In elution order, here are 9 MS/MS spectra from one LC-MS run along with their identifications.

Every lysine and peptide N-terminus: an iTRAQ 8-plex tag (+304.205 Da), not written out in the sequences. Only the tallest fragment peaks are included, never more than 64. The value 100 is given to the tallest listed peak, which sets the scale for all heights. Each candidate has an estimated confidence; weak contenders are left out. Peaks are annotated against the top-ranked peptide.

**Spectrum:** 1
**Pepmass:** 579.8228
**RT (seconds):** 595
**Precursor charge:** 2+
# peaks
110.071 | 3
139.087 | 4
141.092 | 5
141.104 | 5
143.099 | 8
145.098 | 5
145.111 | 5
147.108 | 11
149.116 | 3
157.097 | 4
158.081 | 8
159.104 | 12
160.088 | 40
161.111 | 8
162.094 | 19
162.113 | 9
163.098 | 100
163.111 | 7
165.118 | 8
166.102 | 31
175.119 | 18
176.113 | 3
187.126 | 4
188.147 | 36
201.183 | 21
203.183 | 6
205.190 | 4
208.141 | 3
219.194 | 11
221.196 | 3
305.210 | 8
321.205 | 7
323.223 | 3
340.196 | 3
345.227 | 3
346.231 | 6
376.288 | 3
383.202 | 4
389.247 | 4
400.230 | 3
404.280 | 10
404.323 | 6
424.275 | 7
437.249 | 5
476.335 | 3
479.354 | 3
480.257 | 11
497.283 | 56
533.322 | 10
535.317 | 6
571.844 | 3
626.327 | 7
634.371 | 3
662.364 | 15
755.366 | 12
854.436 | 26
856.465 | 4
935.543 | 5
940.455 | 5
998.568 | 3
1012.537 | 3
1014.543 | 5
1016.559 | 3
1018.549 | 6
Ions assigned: 175.119 [y1]; 305.210 [whole tag]; 376.288 [a1]; 383.202 [y3-NH3]; 400.230 [y3]; 404.280 [b1]; 480.257 [y4-NH3]; 497.283 [y4]; 533.322 [b2]; 626.327 [y5]; 634.371 [a3]; 662.364 [b3]; 755.366 [y6]; 856.465 [b5]
Potential peptides:
* VEEPPQR: confident
Modifications: only the fixed ones
Bonds covered: 6 of 6
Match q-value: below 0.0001
Protein match: Electron transfer flavoprotein subunit beta (A0A3Q1FQW4)
Residues whose order the peaks leave open: none

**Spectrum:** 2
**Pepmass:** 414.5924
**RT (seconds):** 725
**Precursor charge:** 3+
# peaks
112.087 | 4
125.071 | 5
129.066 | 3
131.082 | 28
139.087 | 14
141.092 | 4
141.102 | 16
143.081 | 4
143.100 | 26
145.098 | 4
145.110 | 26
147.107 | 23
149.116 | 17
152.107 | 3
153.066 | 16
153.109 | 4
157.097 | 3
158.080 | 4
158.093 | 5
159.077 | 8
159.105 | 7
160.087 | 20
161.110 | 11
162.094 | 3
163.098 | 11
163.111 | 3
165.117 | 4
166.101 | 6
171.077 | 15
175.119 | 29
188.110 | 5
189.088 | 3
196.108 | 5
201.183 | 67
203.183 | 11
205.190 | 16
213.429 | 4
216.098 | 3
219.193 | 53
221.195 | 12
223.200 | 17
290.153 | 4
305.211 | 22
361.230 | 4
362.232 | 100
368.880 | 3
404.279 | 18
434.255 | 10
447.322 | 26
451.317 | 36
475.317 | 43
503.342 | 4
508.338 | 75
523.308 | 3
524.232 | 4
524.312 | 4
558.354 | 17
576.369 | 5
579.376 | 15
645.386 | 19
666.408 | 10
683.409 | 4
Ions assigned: 216.098 [int SAG]; 305.211 [whole tag]; 362.232 [b1]; 447.322 [a2]; 451.317 [y1]; 475.317 [b2]; 508.338 [y2]; 558.354 [b3-H2O]; 576.369 [b3]; 579.376 [y3]; 645.386 [b4-H2O]; 666.408 [y4]
Potential peptides:
* GLTSAGK: confident
Modifications: only the fixed ones
Bonds covered: 6 of 6
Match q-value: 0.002
Protein match: Ribosomal protein L15 (A0A3Q1F737)
Residues whose order the peaks leave open: none

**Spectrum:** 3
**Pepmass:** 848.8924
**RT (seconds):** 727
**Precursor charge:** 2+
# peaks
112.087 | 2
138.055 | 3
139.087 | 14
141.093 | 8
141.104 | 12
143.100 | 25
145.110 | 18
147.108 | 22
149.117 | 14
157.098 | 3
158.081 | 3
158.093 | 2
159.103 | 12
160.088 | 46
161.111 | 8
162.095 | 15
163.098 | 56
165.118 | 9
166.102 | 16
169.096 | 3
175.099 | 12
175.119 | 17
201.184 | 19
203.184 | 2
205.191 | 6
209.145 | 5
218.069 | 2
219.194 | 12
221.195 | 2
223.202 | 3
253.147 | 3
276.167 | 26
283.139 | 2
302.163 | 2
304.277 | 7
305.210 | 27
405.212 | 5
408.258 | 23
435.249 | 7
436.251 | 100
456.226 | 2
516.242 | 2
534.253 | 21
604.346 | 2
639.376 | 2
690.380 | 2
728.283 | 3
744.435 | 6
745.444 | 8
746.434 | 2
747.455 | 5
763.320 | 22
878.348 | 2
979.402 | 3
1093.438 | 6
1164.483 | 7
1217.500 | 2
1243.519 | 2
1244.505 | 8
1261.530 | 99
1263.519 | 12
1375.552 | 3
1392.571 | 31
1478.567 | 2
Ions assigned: 112.087 [imm R-NH3]; 141.104 [int PA-CO]; 158.093 [y1-NH3]; 169.096 [int PA]; 175.119 [y1]; 276.167 [y2]; 283.139 [int PAN]; 305.210 [whole tag]; 405.212 [y3]; 408.258 [a1]; 436.251 [b1]; 516.242 [y4-H2O]; 534.253 [y4]; 604.346 [b3]; 763.320 [y6]; 878.348 [y7]; 979.402 [y8]; 1093.438 [y9]; 1164.483 [y10]; 1243.519 [y11-H2O]; 1244.505 [y11-NH3]; 1261.530 [y11]
Potential peptides:
* MPANTDNDEETR: confident
Modifications: only the fixed ones
Bonds covered: 10 of 11
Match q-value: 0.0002
Protein match: Regulator of microtubule dynamics protein 3 (A0A3Q1FNS5)
Residues whose order the peaks leave open: N7-D8

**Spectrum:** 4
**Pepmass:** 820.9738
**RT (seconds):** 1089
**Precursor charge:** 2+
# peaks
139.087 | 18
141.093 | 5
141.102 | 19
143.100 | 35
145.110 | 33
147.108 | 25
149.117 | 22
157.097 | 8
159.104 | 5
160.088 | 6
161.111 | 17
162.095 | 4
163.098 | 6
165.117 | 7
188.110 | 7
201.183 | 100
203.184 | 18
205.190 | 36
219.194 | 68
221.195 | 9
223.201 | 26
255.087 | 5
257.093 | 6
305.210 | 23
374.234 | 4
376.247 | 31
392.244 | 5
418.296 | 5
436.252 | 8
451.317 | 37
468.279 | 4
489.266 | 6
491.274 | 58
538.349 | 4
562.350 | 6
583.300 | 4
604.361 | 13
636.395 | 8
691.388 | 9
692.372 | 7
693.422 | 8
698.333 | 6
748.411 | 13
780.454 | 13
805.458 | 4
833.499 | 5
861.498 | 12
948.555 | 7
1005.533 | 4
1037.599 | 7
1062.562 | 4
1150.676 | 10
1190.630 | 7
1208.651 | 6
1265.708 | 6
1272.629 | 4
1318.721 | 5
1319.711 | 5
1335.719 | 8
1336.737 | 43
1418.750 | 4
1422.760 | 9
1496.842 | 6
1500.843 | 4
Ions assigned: 305.210 [whole tag]; 376.247 [b1]; 451.317 [y1]; 491.274 [b2]; 562.350 [y2-NH3]; 604.361 [b3]; 636.395 [y3]; 691.388 [b4]; 693.422 [y4]; 748.411 [b5]; 780.454 [y5]; 833.499 [a6]; 861.498 [b6]; 1005.533 [b8]; 1037.599 [y8]; 1062.562 [b9]; 1150.676 [y9]; 1190.630 [b10]; 1265.708 [y10]
Potential peptides:
* ADLSGISGGQK: confident
Modifications: only the fixed ones
Bonds covered: 10 of 10
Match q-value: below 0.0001
Protein match: Thyroxine-binding globulin (A0A3Q1EXN8)
Residues whose order the peaks leave open: none

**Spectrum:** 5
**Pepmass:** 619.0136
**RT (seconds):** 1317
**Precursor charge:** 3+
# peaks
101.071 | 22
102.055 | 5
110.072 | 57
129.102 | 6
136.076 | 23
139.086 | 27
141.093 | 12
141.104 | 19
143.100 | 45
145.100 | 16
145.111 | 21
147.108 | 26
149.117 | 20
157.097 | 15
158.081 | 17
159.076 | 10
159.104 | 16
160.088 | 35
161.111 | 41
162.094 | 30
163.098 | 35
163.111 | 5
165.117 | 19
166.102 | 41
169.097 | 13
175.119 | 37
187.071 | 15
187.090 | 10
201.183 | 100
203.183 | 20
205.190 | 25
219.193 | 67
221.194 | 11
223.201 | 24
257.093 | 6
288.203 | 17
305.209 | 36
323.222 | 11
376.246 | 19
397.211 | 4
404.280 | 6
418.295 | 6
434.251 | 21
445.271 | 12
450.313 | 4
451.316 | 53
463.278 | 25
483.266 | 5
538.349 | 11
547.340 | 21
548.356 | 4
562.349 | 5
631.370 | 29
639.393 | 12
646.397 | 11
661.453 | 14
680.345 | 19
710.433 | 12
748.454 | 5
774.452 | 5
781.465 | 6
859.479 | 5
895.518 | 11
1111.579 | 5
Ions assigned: 110.072 [imm H]; 175.119 [y1]; 288.203 [y2]; 305.209 [whole tag]; 376.246 [b1]; 445.271 [b2-H2O]; 463.278 [b2]; 538.349 [y4]; 631.370 [b4]; 639.393 [y5]; 710.433 [y6]; 781.465 [y7]; 859.479 [b6]; 895.518 [y8]; 1111.579 [y10]
Potential peptides:
* ASPALDTNAATHLIR: confident
Modifications: only the fixed ones
Bonds covered: 12 of 14
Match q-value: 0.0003
Protein match: Putative pyruvate dehydrogenase phosphatase isoenzyme 2 (A0A3Q1FL97)
Residues whose order the peaks leave open: P3-A4, H12-L13

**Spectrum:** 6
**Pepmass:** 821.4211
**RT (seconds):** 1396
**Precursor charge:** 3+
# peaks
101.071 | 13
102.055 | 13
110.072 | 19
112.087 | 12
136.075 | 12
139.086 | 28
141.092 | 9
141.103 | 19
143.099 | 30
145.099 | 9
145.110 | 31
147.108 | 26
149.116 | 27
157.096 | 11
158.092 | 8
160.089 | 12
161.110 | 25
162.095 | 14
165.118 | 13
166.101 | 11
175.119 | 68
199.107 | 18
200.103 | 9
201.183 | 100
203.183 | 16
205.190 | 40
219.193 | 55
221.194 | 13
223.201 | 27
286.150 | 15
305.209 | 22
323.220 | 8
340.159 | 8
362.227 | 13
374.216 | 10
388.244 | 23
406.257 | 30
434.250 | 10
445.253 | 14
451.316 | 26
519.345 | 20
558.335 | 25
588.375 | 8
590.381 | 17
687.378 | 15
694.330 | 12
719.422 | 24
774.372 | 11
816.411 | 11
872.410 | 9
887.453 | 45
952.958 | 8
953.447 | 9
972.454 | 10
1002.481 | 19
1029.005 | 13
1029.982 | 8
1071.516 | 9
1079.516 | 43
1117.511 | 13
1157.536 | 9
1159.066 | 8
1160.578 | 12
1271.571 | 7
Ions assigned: 101.071 [imm Q]; 102.055 [imm E]; 112.087 [imm R-NH3]; 158.092 [y1-NH3]; 175.119 [y1]; 286.150 [y2-NH3]; 305.209 [whole tag]; 374.216 [y3]; 406.257 [b1]; 445.253 [y4]; 519.345 [b2]; 558.335 [y5]; 590.381 [b3]; 687.378 [y6]; 694.330 [y12^2]; 719.422 [b4]; 816.411 [y7]; 872.410 [y15^2]; 887.453 [y8]; 952.958 [b14^2]; 972.454 [y17^2]; 1002.481 [y9]; 1029.005 [y18^2]; 1117.511 [y10]
Potential peptides:
* TLAEINENRDDAEELAAQR: confident
Modifications: only the fixed ones
Bonds covered: 14 of 18
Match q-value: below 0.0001
Residues whose order the peaks leave open: I5-E7, N8-R9, A17-Q18

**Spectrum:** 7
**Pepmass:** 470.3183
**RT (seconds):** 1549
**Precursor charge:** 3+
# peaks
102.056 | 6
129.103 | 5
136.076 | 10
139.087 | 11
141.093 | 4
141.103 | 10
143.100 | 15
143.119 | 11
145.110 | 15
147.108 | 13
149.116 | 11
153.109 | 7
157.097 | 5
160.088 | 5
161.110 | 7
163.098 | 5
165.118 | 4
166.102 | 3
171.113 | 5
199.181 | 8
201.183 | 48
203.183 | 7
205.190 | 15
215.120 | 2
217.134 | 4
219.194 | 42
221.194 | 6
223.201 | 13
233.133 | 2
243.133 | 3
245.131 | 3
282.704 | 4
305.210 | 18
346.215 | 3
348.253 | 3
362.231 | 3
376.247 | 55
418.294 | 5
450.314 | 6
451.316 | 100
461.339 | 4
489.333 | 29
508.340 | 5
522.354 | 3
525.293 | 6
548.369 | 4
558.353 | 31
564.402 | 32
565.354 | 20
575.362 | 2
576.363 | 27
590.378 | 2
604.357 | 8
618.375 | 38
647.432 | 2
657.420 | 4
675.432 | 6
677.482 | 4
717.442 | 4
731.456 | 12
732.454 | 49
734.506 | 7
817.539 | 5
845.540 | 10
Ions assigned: 129.103 [int VG-CO]; 143.119 [int GL-CO]; 157.097 [int VG]; 171.113 [int GL]; 282.704 [y2^2]; 305.210 [whole tag]; 348.253 [a1]; 376.247 [b1]; 451.316 [y1]; 461.339 [a2]; 489.333 [b2]; 508.340 [y7-H2O^2]; 548.369 [a3]; 558.353 [b3-H2O]; 564.402 [y2]; 576.363 [b3]; 647.432 [a4]; 657.420 [b4-H2O]; 675.432 [b4]; 677.482 [y3]; 732.454 [b5]; 734.506 [y4]; 817.539 [a6]; 845.540 [b6]
Potential peptides:
* ALSVGLIK: confident
Modifications: only the fixed ones
Bonds covered: 7 of 7
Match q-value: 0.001
Residues whose order the peaks leave open: none

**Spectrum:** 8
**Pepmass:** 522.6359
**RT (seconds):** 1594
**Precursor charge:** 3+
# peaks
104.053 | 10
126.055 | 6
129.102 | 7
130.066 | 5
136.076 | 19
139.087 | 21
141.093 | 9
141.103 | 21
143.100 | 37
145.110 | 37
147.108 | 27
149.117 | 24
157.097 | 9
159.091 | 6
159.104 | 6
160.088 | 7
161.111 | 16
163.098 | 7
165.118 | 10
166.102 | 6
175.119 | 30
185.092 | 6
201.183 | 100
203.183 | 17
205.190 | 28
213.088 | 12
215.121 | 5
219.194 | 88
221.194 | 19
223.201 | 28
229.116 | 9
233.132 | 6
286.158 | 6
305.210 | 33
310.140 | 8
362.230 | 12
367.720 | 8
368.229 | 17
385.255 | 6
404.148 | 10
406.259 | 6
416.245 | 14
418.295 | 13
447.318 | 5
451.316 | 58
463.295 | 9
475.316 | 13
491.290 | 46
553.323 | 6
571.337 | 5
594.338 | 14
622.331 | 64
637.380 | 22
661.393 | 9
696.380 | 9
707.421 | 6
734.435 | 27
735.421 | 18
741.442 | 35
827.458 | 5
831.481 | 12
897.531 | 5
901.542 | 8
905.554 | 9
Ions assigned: 104.053 [imm M]; 159.091 [imm W]; 305.210 [whole tag]; 310.140 [int PPD]; 367.720 [y4^2]; 416.245 [y5^2]; 451.316 [y1]; 463.295 [a1]; 491.290 [b1]; 594.338 [a2]; 622.331 [b2]; 637.380 [y3]; 707.421 [a3]; 734.435 [y4]; 735.421 [b3]; 831.481 [y5]
Potential peptides:
* WMIPPDAK: confident
Modifications: only the fixed ones
Bonds covered: 6 of 7
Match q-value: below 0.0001
Residues whose order the peaks leave open: D6-A7

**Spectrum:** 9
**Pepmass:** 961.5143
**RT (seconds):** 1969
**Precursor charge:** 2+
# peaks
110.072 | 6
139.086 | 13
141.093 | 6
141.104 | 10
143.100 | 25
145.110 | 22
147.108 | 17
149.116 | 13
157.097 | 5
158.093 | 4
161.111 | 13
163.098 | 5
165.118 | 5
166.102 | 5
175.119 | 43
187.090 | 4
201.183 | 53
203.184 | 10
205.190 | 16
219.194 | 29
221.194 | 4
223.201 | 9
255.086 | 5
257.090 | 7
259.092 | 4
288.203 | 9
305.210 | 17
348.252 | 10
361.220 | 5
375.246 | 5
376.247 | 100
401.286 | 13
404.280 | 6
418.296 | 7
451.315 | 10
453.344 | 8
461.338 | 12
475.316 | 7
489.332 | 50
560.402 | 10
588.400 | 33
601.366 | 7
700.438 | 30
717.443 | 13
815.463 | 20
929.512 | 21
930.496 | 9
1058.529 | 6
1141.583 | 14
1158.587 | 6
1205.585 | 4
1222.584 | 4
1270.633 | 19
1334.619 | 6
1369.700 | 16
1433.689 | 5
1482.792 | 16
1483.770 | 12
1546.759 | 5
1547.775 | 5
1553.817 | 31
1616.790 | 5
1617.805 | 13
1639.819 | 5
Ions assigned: 158.093 [y1-NH3]; 175.119 [y1]; 288.203 [y2]; 305.210 [whole tag]; 348.252 [a1]; 376.247 [b1]; 401.286 [y3]; 461.338 [a2]; 489.332 [b2]; 560.402 [a3]; 588.400 [b3]; 601.366 [y5]; 700.438 [y6]; 717.443 [b4]; 815.463 [y7]; 929.512 [prec-CH4SO^2]; 930.496 [y8]; 1058.529 [y9]; 1141.583 [y10-CH4SO]; 1158.587 [b8-CH4SO]; 1205.585 [y10]; 1222.584 [b8]; 1334.619 [y11]; 1369.700 [y12-CH4SO]; 1433.689 [y12]; 1546.759 [y13]; 1547.775 [y13 M+1]; 1616.790 [b12-H2O]; 1617.805 [b12-NH3]
Potential peptides:
* ALVEM[Oxidation]QDDVAELLR: confident
Modifications: oxidation on M5
Bonds covered: 12 of 13
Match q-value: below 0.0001
Residues whose order the peaks leave open: A10-E11

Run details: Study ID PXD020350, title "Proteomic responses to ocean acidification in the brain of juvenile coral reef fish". The analysed material came from Acanthochromis polyacanthus. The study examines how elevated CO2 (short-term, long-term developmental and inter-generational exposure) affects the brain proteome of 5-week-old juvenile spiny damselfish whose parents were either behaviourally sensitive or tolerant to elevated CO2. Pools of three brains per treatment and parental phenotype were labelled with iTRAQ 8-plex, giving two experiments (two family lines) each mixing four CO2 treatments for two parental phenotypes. Experimental condition: material: whole brain; time: juvenile, 5 weeks old; extract: protein, tryptic peptides, SCX fractionated; mixed channels: control and elevated CO2 (short-term, long-term, inter-generational) for sensitive and tolerant parental phenotypes. Digestion of the proteins employed trypsin. The instrument used was Q Exactive HF.